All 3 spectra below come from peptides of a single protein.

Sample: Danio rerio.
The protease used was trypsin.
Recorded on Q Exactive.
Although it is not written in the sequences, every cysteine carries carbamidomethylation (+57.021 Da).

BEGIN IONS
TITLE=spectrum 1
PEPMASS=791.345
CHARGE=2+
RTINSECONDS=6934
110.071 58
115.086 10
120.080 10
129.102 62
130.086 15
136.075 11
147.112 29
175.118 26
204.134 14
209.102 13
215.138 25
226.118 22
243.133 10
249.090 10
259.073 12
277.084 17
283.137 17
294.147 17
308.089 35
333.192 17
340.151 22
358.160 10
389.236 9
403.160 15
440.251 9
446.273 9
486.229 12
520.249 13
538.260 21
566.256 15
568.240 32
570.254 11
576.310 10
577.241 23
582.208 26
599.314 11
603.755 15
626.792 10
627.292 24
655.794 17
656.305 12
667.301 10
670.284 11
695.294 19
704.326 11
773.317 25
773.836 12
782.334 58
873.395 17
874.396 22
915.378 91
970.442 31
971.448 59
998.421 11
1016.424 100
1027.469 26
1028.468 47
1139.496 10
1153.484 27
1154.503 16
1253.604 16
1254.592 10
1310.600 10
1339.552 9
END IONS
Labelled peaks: 1016.424 [y8+] | 915.378 [y7+] | 782.334 [prec-H2O++] | 110.071 [Imm-H] | 568.240 [y9-H2O++] | 1153.484 [y9+] | 175.118 [y1+] | 582.208 [y4+] | 215.138 [a2+] | 577.241 [y9++] | 340.151 [b3-H2O+] | 538.260 [a5+] | 695.294 [y5+] | 566.256 [b5+] | 603.755 [y10-H2O++] | 209.102 [internal-AH] | 136.075 [Imm-Y] | 998.421 [y8-H2O+] | 670.284 [y11++] | 358.160 [b3+] | 667.301 [b6+] | 243.133 [b2+] | 1339.552 [y11+]
Possible identities: {"ELDAHTGYLSCCR": "confident, 99%"}

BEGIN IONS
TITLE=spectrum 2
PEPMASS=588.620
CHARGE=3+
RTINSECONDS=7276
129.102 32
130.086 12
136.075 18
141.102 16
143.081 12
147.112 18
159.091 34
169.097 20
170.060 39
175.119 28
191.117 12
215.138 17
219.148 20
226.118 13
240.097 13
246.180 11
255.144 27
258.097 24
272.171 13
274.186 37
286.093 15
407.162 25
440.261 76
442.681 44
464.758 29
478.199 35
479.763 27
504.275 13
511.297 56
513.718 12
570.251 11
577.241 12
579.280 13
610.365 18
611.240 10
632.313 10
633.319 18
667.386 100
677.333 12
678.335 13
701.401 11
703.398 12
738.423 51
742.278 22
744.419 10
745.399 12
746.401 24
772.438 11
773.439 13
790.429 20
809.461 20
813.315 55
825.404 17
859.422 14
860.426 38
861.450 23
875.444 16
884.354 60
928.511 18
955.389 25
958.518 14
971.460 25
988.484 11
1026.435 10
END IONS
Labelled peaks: 667.386 [y7+] | 440.261 [y4+] | 884.354 [b9+] | 511.297 [y5+] | 813.315 [b8+] | 738.423 [y8+] | 442.681 [b9++] | 478.199 [b10++] | 175.119 [y1+] | 255.144 [y2-NH3+] | 955.389 [b10+] | 407.162 [b8++] | 742.278 [b7+] | 169.097 [internal-AP] | 809.461 [y9+] | 610.365 [y6+] | 141.102 [internal-AP-CO] | 272.171 [y2+] | 513.718 [b11++] | 143.081 [b2+] | 611.240 [b6+] | 1026.435 [b11+]
Possible identities: {"AAHDTDMAAAAAGVAPAPR": "confident, 99%"}

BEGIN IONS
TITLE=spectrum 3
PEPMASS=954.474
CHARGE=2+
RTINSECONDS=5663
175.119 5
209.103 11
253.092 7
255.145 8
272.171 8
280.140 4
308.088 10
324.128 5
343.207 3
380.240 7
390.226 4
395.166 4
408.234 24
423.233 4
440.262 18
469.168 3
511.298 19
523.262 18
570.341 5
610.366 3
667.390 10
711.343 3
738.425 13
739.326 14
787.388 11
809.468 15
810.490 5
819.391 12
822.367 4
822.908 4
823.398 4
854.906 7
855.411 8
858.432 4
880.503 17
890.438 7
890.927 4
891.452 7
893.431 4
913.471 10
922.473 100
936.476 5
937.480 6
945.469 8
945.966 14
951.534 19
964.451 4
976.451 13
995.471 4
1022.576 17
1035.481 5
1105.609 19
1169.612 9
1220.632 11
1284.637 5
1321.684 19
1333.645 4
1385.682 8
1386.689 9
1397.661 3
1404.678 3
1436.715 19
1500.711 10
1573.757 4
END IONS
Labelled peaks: 922.473 [prec-CH4SO++] | 408.234 [b4+] | 951.534 [y11+] | 1436.715 [y16-CH4SO+] | 1105.609 [y13-CH4SO+] | 511.298 [y5+] | 1321.684 [y15-CH4SO+] | 523.262 [b5+] | 440.262 [y4+] | 880.503 [y10+] | 1022.576 [y12+] | 809.468 [y9+] | 739.326 [b7+] | 945.966 [prec-NH3++] | 738.425 [y8+] | 819.391 [y17++] | 787.388 [y17-CH4SO++] | 1220.632 [y14-CH4SO+] | 209.103 [internal-AH] | 667.390 [y7+] | 1500.711 [y16+] | 1169.612 [y13+] | 1386.689 [y15+ isotope] | 945.469 [prec-H2O++] | 255.145 [y2-NH3+] | 855.411 [y18++ isotope] | 1385.682 [y15+] | 272.171 [y2+] | 253.092 [internal-HD] | 380.240 [a4+] | 890.438 [y19++] | 854.906 [y18++] | 175.119 [y1+] | 1035.481 [b11-CH4SO+] | 1284.637 [y14+] | 324.128 [internal-AHD] | 858.432 [y19-CH4SO++] | 390.226 [b4-H2O+] | 822.908 [y18-CH4SO++] | 423.233 [y4-NH3+] | 280.140 [internal-AAH] | 964.451 [b10-CH4SO+] | 1333.645 [b15-CH4SO+] | 395.166 [internal-AAHD] | 1404.678 [b16-CH4SO+] | 610.366 [y6+] | 469.168 [internal-HDTD] | 711.343 [a7+] | 1397.661 [b15+] | 343.207 [y3+]
Possible identities: {"KAAHDTDM[+15.9949]AAAAAGVAPAPR": "confident, 99%"}

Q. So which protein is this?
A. Guanine nucleotide-binding protein G(I)/G(S)/G(T) subunit beta-3b isoform X1 (gnb3b, A0AC58HXX6).

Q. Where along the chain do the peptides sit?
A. KAAHDTDMAAAAAGVAPAPR (23-42), AAHDTDMAAAAAGVAPAPR (24-42), ELDAHTGYLSCCR (136-148).

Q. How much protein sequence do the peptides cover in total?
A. Residue count: 33 covered of 338 total (10%).